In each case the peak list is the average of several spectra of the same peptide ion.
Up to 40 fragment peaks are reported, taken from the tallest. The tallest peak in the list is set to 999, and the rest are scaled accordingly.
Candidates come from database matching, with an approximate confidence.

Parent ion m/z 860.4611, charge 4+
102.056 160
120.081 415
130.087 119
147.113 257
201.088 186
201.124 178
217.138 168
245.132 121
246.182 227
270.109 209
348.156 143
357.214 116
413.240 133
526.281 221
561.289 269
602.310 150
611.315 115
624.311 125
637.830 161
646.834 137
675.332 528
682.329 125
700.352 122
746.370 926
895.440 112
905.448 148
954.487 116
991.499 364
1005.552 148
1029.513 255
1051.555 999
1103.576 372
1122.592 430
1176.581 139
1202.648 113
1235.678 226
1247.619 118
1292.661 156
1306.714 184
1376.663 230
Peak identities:
147.113: y1 +K
246.182: y2 +V
1051.555: y10
526.281: y10 2+
1122.592: y11 +A
1235.678: y12 +L
1306.714: y13 +A
270.109: b3 +DGP
682.329: b7
1005.552: b10 +PLI
611.315: b12 2+ +DT
1292.661: b13 +A
646.834: b13 2+
130.087: y1-NH3
602.310: b12-H2O 2+
637.830: b13-H2O 2+
895.440: b18-H2O 2+
102.056: imm(E)
Top candidate: DGPAQGRPLIDTAIDASEVILALAPETNGHVAVK (0.90)
Modified residues: none
Elemental formula: C150H248N42O50
Bond coverage: 11 of 33
Protein: Respiratory nitrate reductase 2 alpha chain (narZ, P19319)
Location: 936-969
Taxon: Escherichia coli
Order not shown by the fragments: D1-P3, A4-R7, P8-I10, D11-T12, I14-L21, P25-A32

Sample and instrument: In terms of species, the sample is from Escherichia coli. Dissociation method: HCD.